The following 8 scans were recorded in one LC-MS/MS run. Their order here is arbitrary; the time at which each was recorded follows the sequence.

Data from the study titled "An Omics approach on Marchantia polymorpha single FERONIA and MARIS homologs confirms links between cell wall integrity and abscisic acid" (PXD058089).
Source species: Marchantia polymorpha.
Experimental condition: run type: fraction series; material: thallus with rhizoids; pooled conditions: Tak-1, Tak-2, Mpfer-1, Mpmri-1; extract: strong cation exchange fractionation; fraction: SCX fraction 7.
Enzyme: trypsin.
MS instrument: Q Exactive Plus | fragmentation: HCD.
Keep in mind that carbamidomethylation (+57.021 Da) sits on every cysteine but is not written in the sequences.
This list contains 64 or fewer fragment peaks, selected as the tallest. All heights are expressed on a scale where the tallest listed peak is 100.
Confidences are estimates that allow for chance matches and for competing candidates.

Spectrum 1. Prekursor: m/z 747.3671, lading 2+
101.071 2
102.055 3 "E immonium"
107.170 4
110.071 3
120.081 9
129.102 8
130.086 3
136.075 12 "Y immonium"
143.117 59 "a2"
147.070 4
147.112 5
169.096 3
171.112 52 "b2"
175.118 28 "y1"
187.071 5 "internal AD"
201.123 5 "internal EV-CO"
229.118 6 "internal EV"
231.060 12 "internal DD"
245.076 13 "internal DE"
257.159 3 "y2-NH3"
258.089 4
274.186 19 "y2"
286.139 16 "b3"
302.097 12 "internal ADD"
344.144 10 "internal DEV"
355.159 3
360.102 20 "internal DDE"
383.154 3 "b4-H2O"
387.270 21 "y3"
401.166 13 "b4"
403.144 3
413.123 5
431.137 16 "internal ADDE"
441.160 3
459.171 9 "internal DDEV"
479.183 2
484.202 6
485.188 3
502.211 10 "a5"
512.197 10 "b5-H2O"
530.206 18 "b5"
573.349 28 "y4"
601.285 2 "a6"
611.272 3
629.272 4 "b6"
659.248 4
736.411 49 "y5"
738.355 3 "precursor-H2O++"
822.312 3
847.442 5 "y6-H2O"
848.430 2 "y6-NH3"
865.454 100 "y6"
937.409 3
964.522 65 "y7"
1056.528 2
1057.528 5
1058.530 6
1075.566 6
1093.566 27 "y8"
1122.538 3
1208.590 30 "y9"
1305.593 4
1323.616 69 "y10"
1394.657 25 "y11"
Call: VADDEVEYWIVR [firm]
Retention time: 83.3 min

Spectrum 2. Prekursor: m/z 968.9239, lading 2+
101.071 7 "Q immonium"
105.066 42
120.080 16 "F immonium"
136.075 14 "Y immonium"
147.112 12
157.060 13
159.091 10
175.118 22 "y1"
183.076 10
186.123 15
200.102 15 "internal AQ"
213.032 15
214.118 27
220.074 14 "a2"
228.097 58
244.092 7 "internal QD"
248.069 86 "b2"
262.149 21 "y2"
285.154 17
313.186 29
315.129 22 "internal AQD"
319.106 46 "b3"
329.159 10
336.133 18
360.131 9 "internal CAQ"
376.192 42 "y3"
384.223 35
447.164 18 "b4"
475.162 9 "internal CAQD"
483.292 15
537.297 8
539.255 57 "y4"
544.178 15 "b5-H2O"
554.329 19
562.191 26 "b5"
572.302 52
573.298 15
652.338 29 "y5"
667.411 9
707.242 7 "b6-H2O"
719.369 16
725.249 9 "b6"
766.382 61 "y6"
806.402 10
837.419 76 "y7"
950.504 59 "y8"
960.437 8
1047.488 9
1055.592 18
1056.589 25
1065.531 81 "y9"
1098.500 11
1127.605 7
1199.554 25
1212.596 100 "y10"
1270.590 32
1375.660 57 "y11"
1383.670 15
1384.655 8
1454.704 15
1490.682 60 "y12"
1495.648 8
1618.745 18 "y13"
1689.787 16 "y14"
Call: SCAQDYFDLANLYNSR [firm]
Apparently also in the isolation window: NVVAVALATEYSFPQAEK, 2+, precursor 969.01. Ions: y1 147.112, b2 214.118, b3 313.186, b4 384.223, b5 483.292, b6 554.329, y5 572.302, b7 667.411, y6 719.369, y7 806.402, y9 1098.500, y10 1199.554, y11 1270.590, y12 1383.670, y13 1454.704
Retention time: 86.8 min

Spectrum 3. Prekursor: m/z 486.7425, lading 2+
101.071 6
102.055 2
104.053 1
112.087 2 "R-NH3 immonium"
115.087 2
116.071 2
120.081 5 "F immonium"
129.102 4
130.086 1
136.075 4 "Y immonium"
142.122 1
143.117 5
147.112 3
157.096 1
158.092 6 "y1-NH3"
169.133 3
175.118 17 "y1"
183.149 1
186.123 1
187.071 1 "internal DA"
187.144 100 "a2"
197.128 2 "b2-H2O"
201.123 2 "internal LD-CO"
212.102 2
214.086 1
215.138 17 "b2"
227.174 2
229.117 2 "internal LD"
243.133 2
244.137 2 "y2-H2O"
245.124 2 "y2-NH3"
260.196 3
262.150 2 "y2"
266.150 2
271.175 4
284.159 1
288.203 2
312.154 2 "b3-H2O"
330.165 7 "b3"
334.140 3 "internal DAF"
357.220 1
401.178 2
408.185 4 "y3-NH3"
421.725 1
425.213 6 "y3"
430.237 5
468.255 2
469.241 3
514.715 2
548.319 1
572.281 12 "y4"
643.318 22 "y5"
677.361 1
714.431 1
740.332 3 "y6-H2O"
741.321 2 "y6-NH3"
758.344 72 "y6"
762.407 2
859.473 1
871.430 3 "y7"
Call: TLDAFYSR [firm]
Retention time: 53.5 min

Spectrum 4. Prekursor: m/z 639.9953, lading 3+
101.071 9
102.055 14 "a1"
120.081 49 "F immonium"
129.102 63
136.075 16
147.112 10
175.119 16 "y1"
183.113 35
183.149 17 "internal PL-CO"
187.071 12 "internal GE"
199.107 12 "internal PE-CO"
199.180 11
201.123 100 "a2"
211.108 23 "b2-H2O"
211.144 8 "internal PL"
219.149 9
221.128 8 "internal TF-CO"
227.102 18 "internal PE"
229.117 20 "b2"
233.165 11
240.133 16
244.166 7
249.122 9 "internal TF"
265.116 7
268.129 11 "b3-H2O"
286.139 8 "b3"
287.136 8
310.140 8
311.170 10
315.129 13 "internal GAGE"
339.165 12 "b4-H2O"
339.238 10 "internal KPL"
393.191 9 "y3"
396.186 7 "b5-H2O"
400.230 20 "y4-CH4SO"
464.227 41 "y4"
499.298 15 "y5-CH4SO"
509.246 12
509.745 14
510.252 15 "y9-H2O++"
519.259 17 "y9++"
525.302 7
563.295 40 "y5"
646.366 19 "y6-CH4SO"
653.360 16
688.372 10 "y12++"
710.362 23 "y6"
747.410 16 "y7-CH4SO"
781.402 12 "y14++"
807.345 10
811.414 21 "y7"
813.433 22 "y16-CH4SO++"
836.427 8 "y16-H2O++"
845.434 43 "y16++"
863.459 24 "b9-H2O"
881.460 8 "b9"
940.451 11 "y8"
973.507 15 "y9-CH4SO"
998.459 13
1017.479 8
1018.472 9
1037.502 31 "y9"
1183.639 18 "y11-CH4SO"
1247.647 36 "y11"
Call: EVGAGEKPLPETFVAM[Oxidation]AR [firm]
Retention time: 67.8 min

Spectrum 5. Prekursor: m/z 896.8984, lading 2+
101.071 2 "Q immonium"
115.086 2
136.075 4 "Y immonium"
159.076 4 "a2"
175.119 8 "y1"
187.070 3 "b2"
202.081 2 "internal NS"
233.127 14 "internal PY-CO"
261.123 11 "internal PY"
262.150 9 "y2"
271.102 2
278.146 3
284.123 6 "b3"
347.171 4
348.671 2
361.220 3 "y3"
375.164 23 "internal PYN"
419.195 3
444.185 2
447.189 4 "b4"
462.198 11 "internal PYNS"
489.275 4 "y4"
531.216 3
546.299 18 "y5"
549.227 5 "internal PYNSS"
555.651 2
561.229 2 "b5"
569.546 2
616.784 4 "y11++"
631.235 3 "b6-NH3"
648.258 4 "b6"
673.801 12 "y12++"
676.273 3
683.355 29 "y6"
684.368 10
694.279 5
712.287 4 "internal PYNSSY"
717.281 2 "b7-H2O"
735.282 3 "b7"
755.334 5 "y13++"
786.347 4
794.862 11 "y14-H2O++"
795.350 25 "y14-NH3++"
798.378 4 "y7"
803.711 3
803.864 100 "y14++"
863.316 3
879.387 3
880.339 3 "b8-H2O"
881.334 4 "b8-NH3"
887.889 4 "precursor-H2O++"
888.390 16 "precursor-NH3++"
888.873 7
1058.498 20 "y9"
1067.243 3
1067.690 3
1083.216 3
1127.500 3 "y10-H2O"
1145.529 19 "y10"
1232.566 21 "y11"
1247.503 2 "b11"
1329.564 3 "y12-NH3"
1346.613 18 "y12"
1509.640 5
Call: GEPYNSSYPDHGQVSR [firm]
Retention time: 34.6 min

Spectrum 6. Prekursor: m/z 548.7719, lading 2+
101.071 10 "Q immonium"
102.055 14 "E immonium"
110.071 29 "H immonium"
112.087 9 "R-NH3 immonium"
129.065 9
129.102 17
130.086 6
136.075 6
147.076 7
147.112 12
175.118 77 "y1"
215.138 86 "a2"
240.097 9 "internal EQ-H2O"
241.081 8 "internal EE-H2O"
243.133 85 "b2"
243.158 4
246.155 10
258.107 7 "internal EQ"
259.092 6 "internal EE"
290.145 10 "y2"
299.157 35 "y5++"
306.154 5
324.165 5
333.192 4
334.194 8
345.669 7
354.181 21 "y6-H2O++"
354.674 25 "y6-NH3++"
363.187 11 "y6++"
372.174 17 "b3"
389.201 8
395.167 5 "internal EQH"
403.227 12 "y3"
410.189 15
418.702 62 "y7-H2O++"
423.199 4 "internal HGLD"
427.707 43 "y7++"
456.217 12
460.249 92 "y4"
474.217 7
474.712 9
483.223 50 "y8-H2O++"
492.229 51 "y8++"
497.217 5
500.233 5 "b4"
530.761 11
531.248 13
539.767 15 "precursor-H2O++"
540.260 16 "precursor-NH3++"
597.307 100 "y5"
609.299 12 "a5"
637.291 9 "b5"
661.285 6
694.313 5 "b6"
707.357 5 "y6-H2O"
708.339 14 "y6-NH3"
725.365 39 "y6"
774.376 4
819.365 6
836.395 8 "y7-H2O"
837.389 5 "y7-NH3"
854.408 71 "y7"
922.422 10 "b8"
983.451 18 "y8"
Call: LEEQHGLDR [firm]
Retention time: 17.9 min

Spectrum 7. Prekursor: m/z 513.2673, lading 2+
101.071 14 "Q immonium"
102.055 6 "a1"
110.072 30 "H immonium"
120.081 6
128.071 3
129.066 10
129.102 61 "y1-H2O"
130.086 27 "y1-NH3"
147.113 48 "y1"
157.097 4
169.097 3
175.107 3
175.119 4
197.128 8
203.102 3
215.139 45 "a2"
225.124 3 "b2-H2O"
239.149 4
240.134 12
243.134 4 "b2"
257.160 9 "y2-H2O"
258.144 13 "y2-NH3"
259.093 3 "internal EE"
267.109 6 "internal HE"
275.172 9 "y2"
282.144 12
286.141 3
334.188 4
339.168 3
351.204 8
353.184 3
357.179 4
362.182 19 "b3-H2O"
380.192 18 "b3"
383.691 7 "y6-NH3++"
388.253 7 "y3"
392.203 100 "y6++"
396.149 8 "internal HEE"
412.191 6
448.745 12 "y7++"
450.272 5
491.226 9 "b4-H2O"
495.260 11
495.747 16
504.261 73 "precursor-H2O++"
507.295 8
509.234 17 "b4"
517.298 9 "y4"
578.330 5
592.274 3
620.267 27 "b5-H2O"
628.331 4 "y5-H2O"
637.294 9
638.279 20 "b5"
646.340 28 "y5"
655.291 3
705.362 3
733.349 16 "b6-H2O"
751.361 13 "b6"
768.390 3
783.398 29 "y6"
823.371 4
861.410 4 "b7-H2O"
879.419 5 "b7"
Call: EIHEEIQK [firm]
Retention time: 16.5 min

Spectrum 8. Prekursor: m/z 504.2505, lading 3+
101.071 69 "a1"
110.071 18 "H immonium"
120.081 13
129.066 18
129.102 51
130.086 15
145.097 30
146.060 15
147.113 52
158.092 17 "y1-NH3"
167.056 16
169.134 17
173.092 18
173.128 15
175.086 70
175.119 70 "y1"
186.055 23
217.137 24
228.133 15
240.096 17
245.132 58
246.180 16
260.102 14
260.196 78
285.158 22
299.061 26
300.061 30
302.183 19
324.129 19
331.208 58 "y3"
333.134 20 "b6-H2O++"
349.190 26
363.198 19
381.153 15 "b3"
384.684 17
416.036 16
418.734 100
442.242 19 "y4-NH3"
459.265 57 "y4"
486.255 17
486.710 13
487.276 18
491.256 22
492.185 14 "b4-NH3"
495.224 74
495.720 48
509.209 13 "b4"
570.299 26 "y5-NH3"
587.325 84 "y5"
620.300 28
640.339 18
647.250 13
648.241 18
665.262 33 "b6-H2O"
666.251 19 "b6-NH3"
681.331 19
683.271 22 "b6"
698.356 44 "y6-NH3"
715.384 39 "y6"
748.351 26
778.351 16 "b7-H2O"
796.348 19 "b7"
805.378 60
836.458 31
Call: QDHQSSLQQQGVR [firm]
Retention time: 17.3 min